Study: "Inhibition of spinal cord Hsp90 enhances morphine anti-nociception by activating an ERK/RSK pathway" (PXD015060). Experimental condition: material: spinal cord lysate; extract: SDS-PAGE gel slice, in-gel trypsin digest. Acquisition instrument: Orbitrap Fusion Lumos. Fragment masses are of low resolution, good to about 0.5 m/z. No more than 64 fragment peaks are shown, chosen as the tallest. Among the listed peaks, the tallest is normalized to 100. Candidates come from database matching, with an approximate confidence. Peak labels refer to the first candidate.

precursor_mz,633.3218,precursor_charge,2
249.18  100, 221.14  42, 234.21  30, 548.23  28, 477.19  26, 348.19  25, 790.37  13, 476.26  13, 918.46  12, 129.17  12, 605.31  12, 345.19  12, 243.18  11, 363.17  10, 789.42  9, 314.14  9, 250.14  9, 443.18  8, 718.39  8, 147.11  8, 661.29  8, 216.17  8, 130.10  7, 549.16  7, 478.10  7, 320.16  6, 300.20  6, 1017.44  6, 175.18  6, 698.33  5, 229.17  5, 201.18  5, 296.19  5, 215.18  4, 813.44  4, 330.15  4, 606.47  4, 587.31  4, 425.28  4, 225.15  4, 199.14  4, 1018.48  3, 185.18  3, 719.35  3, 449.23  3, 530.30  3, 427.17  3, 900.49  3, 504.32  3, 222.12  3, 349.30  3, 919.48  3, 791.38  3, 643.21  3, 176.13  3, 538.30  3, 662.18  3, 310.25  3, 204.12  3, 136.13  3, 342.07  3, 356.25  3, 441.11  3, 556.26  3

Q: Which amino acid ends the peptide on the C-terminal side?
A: K (lysine).

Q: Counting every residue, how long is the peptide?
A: 11 residues long.

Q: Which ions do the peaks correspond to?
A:
m/z 147.11: y1
m/z 234.21: y2
m/z 363.17: y3
m/z 476.26: y4
m/z 605.31: y5
m/z 718.39: y6
m/z 789.42: y7
m/z 918.46: y8
m/z 1017.44: y9
m/z 249.18: b2
m/z 348.19: b3
m/z 477.19: b4
m/z 548.23: b5
m/z 661.29: b6
m/z 790.37: b7
m/z 129.17: y1-H2O
m/z 216.17: y2-H2O
m/z 345.19: y3-H2O
m/z 587.31: y5-H2O
m/z 900.49: y8-H2O
m/z 330.15: b3-H2O
m/z 530.30: b5-H2O
m/z 643.21: b6-H2O
m/z 221.14: a2
m/z 320.16: a3
m/z 449.23: a4
m/z 478.10: b4 iso1
m/z 549.16: b5 iso1
m/z 606.47: y5 iso1
m/z 662.18: b6 iso1
m/z 719.35: y6 iso1
m/z 791.38: b7 iso1
m/z 919.48: y8 iso1
m/z 1018.48: y9 iso1

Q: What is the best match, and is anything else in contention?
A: (-17.03)-QHVEAIELESK (confidence 99%)

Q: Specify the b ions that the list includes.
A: b2, b3, b4, b5, b6 and b7.

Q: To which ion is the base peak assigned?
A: Identity of m/z 249.18: b2 - the first 2 residues (QH), charge 1+.